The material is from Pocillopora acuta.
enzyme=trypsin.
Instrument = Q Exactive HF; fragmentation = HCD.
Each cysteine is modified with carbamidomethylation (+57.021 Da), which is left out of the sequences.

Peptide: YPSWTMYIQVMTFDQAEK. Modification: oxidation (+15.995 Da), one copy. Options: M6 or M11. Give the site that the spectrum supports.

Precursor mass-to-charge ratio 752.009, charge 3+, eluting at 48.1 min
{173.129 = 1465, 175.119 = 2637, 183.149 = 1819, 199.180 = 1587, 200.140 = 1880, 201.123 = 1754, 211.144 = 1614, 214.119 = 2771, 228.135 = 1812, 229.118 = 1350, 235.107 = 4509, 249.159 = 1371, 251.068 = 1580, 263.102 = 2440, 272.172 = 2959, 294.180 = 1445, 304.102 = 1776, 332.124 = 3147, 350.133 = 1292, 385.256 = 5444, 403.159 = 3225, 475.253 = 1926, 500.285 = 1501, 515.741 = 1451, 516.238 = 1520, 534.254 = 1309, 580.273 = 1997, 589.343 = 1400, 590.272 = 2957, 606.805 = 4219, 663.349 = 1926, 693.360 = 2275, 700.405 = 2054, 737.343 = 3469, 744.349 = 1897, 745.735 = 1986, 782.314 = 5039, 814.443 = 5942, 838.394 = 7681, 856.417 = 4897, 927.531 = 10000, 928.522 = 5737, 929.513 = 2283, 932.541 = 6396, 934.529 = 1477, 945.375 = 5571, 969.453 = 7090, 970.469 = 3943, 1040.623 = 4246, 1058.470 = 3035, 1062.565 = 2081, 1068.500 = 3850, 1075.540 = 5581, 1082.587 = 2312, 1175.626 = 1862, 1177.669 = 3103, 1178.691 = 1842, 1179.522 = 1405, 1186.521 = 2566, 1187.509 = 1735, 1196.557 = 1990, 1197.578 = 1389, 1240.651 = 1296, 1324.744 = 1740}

On the basis of b6 at 782.314, b7 at 945.375 and y9 at 1068.500, the site that fits is M6, not M11. M6 carries the modification: YPSWTM(+15.99)YIQVMTFDQAEK.

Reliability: firm, 98%
Fragment annotation: y4 = 475.253; y5 = 590.272; y6 = 737.343; b6 = 782.314; y7 = 838.394; b7 = 945.375; b8 = 1058.470; y9 = 1068.500; y10-NH3 = 1179.522; b9 = 1186.521; y10 = 1196.557
Another precursor seems to contribute: KSDEAVNLAFHILNTVDIPR (3+), giving y1 = 175.119; y2 = 272.172; y3 = 385.256; y4 = 500.285; b7 = 744.349; y7 = 814.443; b10 = 1075.540; y10 = 1177.669